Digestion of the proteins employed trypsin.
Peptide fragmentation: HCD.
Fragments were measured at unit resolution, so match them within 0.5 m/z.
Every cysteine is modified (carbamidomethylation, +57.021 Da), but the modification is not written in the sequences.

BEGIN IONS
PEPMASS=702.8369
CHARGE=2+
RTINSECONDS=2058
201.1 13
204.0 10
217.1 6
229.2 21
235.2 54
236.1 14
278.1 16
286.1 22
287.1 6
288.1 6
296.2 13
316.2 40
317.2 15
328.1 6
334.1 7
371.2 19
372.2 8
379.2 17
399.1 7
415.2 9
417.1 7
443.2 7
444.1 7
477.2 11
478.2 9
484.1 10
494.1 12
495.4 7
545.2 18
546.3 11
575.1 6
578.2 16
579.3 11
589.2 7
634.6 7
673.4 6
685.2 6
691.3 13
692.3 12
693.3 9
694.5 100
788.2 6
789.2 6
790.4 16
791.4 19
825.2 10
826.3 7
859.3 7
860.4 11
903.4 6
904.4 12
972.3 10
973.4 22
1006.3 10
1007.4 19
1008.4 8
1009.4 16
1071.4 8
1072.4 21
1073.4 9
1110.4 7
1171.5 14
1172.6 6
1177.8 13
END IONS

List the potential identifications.
HPVVFMAEDTMK, high

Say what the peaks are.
{"278.1": "y2+", "379.2": "y3+", "494.1": "y4+", "825.2": "y7+", "972.3": "y8+", "1071.4": "y9+", "235.2": "b2+", "334.1": "b3+", "477.2": "y4-NH3+", "217.1": "b2-H2O+", "316.2": "b3-H2O+", "415.2": "b4-H2O+"}

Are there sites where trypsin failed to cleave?
No missed sites.